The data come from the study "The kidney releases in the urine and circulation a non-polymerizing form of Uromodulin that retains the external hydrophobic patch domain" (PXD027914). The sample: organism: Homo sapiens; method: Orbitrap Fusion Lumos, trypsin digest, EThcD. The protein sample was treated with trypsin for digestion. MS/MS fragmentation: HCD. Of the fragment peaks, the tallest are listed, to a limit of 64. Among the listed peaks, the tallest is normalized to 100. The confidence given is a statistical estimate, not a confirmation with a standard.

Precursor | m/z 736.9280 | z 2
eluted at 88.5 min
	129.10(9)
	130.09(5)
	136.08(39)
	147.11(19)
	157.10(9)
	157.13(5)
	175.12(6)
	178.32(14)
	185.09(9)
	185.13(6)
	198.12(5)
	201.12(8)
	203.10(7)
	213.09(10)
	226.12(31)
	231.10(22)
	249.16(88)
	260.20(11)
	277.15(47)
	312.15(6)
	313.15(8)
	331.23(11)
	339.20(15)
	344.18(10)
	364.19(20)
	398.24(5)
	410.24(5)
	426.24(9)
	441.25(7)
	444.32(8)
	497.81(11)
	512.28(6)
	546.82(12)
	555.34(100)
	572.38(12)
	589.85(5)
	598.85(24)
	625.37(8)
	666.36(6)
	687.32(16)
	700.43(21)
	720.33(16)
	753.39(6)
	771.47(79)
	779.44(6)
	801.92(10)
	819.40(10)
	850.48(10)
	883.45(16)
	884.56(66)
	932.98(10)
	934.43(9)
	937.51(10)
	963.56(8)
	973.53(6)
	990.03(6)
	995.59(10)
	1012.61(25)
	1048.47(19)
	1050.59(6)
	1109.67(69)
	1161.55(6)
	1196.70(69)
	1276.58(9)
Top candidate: YISPQIAQQLAIK [likely] / YISPQIAQQLALK [long shot]
Precursor neutral mass: 1471.841 Da
What each peak is (best match): 129.10 y1-H2O; 130.09 y1-NH3; 136.08 Imm-Y; 147.11 y1; 157.10 internal SP-CO; 157.13 internal IA-CO; 185.09 internal SP; 185.13 internal IA; 198.12 internal PQ-CO; 201.12 internal IS; 226.12 internal PQ; 249.16 a2; 260.20 y2; 277.15 b2; 313.15 internal SPQ; 331.23 y3; 339.20 internal PQI; 364.19 b3; 410.24 internal PQIA; 426.24 internal ISPQ; 441.25 internal QIAQ; 444.32 y4; 546.82 y10-NH3++; 555.34 y10++; 572.38 y5; 589.85 y11-H2O++; 598.85 y11++; 666.36 internal PQIAQQ; 700.43 y6; 771.47 y7; 884.56 y8; 995.59 y9-NH3; 1012.61 y9; 1109.67 y10; 1196.70 y11
Probable second peptide in the scan: VPDINDVGLMEDR (2+, m/z 736.86): 175.12 y1; 312.15 b3; 720.33 y6; 819.40 y7; 934.43 y8; 1048.47 y9; 1161.55 y10; 1276.58 y11